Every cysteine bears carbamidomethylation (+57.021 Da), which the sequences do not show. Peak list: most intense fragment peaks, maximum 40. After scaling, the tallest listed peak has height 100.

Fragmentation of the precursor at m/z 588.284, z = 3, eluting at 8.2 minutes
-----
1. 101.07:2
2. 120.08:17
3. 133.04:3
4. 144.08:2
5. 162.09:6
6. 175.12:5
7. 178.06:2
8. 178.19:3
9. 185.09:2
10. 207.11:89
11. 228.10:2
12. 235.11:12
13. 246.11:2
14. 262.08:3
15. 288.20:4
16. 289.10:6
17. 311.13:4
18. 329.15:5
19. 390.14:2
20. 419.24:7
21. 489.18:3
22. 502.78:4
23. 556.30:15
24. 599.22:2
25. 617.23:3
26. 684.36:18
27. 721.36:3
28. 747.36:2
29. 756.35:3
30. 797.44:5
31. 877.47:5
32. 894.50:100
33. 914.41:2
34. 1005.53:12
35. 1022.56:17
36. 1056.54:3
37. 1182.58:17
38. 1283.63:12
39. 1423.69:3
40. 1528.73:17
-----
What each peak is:
101.07 → Q immonium
120.08 → F immonium
133.04 → C(cam) immonium
175.12 → y_1
207.11 → a_2
228.10 → int(SGT-18)
235.11 → b_2
246.11 → int(SGT)
262.08 → int(TC)
288.20 → y_2
289.10 → int(CQ)
390.14 → int(TCQ)
419.24 → y_3
556.30 → y_4
684.36 → y_5
721.36 → y_12^2
756.35 → y_13-17^2
797.44 → y_6
877.47 → y_7-17
894.50 → y_7
1005.53 → y_8-17
1022.56 → y_8
1182.58 → y_9
1283.63 → y_10
1423.69 → y_12-18
1528.73 → y_13
Plausible peptides: {"SFSGTTCQPIQHMLR": "99%"}
PTMs: only the fixed ones | Formula: C74H119N23O23S2 | Calculated monoisotopic mass: 1761.8291 Da | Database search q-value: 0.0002 | Observed mass: 1761.830 Da

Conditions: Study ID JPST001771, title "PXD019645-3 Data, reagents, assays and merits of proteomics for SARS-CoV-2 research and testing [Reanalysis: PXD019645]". Cleavage enzyme: trypsin. Source instrument: Orbitrap Fusion Lumos.